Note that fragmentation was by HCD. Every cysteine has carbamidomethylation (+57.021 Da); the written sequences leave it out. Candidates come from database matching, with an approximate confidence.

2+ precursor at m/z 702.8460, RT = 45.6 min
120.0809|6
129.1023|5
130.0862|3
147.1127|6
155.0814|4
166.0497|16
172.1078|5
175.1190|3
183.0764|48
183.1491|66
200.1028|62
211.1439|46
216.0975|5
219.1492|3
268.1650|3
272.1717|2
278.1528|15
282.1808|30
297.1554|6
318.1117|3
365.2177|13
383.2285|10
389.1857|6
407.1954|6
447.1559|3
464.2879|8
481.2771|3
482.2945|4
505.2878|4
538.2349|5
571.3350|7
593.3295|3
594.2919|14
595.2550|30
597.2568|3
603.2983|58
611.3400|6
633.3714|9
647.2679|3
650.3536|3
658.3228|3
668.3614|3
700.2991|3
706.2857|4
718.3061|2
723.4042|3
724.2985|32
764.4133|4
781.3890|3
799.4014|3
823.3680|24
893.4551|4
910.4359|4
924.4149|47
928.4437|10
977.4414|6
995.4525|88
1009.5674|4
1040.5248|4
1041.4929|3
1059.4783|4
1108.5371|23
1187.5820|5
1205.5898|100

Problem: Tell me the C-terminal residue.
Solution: K, lysine.

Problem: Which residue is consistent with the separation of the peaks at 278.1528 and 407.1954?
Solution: The observed gap, 129.0426, agrees with the residue mass of glutamate (E), 129.0426.

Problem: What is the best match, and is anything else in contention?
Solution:
#1 AQPLATVEGMEMK 0.99

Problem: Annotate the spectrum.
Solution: y1-H2O = 129.10; y1-NH3 = 130.09; y1 = 147.11; a2 = 172.11; b2-NH3 = 183.08; PL-CO internal = 183.15; b2 = 200.10; PL internal = 211.14; y2 = 278.15; PLA internal = 282.18; b3 = 297.16; EGM internal = 318.11; PLAT internal = 383.23; y3-H2O = 389.19; y3 = 407.20; EGME internal = 447.16; b5 = 481.28; PLATV internal = 482.29; y4 = 538.23; y11-H2O^2+ = 594.29; y5 = 595.26; y11^2+ = 603.30; PLATVE internal = 611.34; y12-H2O^2+ = 658.32; y6-H2O = 706.29; y6 = 724.30; y7 = 823.37; y8 = 924.41; y9-H2O = 977.44; y9 = 995.45; y10 = 1108.54; y11-H2O = 1187.58; y11 = 1205.59

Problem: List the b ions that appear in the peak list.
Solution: b2, b3 and b5.

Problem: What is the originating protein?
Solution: Inositol polyphosphate 5-phosphatase OCRL (OCRL, Q01968), residues 9 to 21.

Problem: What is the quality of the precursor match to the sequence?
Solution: Calculated m/z 702.8467 implies an error of -1.0 ppm.

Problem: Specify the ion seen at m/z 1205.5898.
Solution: m/z 1205.5898 = y11; the last 11 residues (PLATVEGMEMK), charge 1+.